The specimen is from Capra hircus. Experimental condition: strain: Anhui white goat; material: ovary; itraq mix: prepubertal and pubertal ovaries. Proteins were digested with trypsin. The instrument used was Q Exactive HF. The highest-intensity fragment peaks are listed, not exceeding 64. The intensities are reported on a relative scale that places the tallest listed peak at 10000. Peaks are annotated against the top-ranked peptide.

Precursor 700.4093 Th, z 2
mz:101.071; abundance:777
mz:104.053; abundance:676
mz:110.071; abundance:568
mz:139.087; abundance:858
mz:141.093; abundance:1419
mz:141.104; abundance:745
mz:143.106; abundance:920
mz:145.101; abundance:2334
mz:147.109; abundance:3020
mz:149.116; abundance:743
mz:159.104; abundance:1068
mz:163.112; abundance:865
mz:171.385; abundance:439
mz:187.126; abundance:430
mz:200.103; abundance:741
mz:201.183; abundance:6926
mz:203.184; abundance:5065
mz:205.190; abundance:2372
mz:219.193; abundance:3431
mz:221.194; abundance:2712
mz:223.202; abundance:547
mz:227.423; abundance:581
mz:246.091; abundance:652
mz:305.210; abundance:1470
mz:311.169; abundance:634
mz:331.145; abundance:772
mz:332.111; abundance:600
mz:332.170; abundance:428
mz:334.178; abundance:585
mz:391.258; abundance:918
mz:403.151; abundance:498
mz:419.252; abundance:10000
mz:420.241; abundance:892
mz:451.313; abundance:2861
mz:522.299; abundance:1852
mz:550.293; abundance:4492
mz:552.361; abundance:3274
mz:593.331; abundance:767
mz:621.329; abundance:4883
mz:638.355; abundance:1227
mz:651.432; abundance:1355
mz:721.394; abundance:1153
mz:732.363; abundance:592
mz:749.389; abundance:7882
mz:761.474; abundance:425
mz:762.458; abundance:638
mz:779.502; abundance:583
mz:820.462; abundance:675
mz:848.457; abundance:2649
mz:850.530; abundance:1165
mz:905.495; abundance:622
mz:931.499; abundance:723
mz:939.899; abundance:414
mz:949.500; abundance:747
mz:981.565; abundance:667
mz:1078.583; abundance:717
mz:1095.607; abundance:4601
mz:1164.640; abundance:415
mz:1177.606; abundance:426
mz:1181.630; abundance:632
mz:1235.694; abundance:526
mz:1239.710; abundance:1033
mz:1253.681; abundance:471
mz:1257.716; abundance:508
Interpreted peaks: immonium Q 101.071 | immonium M 104.053 | int. AQ 200.103 | intact tag 305.210 | a1 391.258 | b1 419.252 | y1 451.313 | a2 522.299 | b2 550.293 | y2 552.361 | a3 593.331 | b3 621.329 | y3 651.432 | a4 721.394 | b4-NH3 732.363 | b4 749.389 | y4-H2O 761.474 | y4-NH3 762.458 | a5 820.462 | b5 848.457 | y5 850.530 | b6-H2O 931.499 | b6 949.500 | y6 981.565
Proposed peptides:
  [+304.2054]-NMAQVTK[+304.2054] | very strong, 99%
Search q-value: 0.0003 | Protein match: Charged multivesicular body protein 1A (CHMP1A, A0A8C2R647) | Residues: 284-290 | Precursor neutral mass: 1398.804 Da